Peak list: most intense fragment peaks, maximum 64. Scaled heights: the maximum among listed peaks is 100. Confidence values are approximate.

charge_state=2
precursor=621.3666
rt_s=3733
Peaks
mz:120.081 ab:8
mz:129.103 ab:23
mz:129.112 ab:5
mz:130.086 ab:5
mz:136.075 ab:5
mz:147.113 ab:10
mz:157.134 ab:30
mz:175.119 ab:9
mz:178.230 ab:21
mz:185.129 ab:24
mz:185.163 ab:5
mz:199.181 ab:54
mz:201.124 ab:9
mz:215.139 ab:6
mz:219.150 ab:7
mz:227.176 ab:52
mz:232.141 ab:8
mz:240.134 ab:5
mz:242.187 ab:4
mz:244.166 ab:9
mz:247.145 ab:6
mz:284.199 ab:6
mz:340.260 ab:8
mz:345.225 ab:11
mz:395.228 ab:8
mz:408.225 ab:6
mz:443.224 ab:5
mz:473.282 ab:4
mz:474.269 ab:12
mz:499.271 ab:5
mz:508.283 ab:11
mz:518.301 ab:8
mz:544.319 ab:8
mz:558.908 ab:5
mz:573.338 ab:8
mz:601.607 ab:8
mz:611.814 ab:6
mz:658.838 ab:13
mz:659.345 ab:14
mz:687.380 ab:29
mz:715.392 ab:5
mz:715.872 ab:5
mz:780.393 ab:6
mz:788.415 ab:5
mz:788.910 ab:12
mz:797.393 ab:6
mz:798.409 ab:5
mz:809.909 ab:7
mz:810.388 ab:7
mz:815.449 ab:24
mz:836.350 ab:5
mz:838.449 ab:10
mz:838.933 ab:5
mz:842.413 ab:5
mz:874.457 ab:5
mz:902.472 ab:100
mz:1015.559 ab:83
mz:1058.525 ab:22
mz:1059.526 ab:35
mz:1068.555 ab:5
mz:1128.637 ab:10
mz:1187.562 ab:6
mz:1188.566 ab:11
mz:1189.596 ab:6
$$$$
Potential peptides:
  LLLSQNVEGIR, 99%
Modified residues: none
Chemical formula: C54H96N16O17
Precursor error: +3.8 ppm
Matched intensity: 48%
Bonds covered: 9 of 10
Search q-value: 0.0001
Measured neutral mass: 1240.719 Da
What each peak is:
mz,ion
175.119,y1
345.225,y3
474.269,y4
573.338,y5
687.380,y6
408.225,y7²⁺
902.472,y8
1015.559,y9
508.283,y9²⁺
1128.637,y10
227.176,b2
340.260,b3
798.409,y7-NH3
443.224,y8-NH3²⁺
499.271,y9-H2O²⁺
199.181,a2
201.124,int. LS

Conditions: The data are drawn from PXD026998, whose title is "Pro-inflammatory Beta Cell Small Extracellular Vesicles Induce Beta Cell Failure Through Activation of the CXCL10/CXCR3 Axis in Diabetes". Sample from Mus musculus. Digest: trypsin. Spectra were acquired by HCD fragmentation; the instrument was Orbitrap Fusion Lumos.